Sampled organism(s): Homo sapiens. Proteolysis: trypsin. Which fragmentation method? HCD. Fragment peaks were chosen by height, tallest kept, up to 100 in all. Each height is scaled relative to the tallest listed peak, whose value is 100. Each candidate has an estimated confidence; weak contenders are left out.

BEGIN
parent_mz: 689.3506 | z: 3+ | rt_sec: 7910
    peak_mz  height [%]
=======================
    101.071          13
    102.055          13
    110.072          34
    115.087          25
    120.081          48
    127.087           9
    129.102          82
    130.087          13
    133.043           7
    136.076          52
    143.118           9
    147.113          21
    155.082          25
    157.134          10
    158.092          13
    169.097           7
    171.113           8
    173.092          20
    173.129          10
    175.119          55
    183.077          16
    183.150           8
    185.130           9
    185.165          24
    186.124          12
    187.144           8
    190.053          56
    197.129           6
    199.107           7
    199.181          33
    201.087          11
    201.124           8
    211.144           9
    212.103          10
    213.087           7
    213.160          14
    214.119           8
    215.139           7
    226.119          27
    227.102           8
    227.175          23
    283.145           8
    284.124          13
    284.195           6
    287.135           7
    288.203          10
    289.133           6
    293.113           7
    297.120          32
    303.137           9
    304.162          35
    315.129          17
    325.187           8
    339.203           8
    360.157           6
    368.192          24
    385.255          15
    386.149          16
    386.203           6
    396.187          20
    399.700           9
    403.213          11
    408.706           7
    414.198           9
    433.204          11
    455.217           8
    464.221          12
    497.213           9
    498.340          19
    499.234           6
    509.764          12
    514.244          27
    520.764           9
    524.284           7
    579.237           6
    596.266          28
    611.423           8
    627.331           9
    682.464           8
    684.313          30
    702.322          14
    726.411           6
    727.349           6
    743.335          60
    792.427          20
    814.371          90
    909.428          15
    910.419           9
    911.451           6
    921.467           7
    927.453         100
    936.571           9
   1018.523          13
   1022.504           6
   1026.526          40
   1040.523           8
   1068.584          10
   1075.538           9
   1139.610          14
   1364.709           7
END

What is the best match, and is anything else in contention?
EANVKC(cam)PQIVIAFYEER [high]

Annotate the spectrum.
Q immonium: 101.071
a1: 102.055
F immonium: 120.081
C(cam) immonium: 133.043
Y immonium: 136.076
int IA-CO: 157.134
y1-NH3: 158.092
a2: 173.092
y1: 175.119
b2-H2O: 183.077
int IA: 185.130
int IV-CO: 185.165
int NV-CO: 186.124
b2: 201.087
int IV: 213.160
int NV: 214.119
int PQ: 226.119
int VIA: 284.195
a3: 287.135
int KC(cam): 289.133
int YE: 293.113
b3-H2O: 297.120
y2: 304.162
b3: 315.129
int PQI: 339.203
int C(cam)PQ: 386.149
a4: 386.203
b4-H2O: 396.187
b4: 414.198
y3: 433.204
b8-H2O^2: 455.217
b8^2: 464.221
int C(cam)PQI: 499.234
int KC(cam)PQ: 514.244
b9^2: 520.764
b5-H2O: 524.284
y4-NH3: 579.237
y4: 596.266
b6-H2O: 684.313
b6: 702.322
y5: 743.335
y6: 814.371
b8-H2O: 909.428
b8-NH3: 910.419
b9-H2O: 1022.504
y8: 1026.526
b9: 1040.523
y11: 1364.709